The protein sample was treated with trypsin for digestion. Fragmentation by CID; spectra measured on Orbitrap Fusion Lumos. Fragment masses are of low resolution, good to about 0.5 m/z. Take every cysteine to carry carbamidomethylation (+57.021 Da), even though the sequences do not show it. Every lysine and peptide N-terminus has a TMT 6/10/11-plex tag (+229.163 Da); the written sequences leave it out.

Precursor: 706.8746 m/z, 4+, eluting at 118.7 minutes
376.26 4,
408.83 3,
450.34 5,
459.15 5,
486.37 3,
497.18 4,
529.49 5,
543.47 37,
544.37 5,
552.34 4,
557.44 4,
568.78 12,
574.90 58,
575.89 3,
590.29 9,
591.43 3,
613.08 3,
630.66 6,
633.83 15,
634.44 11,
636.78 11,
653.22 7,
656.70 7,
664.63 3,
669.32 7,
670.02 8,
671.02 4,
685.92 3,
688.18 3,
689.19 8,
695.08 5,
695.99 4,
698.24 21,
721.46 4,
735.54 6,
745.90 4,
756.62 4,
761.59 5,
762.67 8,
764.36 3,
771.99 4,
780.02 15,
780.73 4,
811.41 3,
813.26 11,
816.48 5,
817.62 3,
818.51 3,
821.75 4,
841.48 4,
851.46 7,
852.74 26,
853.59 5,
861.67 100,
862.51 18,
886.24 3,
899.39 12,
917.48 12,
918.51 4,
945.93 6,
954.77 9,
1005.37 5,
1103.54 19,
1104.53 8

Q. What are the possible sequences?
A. SLCPETWPTWAGRPQDGVAVLVR [0.99]

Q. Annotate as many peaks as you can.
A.
486.37  y(4)
557.44  y(5)
633.83  y(12)^2+
762.67  y(14)^2+
813.26  y(15)^2+
861.67  y(16)^2+
574.90  y(16)^3+
954.77  y(17)^2+
636.78  y(17)^3+
590.29  b(3)
816.48  b(5)
917.48  b(6)
1103.54  b(7)
780.02  b(11)^2+
852.74  y(16)-18^2+
899.39  b(6)-18
591.43  b(3) isotope
817.62  b(5) isotope
918.51  b(6) isotope
1104.53  b(7) isotope

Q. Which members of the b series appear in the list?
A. b3, b5, b6, b7 and b11.